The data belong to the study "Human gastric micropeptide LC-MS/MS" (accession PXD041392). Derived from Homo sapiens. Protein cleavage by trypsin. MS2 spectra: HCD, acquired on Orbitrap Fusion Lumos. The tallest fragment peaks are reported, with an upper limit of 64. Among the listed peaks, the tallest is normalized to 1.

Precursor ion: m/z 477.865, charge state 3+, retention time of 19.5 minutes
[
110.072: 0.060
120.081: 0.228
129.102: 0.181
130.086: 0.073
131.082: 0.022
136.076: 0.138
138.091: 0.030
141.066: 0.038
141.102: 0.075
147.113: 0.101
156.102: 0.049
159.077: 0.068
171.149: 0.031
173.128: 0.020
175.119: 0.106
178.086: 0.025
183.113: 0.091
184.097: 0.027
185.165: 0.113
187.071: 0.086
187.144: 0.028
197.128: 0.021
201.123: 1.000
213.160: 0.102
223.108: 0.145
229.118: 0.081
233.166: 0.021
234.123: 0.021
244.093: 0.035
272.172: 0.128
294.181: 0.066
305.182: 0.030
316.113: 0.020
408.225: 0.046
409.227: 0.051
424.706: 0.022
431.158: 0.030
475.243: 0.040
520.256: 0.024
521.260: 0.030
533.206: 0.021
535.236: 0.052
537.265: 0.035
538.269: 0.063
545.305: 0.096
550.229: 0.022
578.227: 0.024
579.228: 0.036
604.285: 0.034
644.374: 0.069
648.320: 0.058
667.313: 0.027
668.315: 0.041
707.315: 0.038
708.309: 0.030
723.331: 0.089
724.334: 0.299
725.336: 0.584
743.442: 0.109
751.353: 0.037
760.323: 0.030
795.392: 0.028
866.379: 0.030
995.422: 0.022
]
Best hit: SYGEEDFEYHR 99%
Mods: none; Intensity explained: 16%; Protein: Anion exchange protein 2 (SLC4A2, P04920); Neutral mass: 1430.573 Da; Stretches of unproven order: S1-E4, Y9-H10
Ion assignments:
y1	175.119
y3	475.243
y4	604.285
y5	751.353
y6	866.379
y7	995.422
a2	223.108
imm(H)	110.072
imm(F)	120.081
imm(Y)	136.076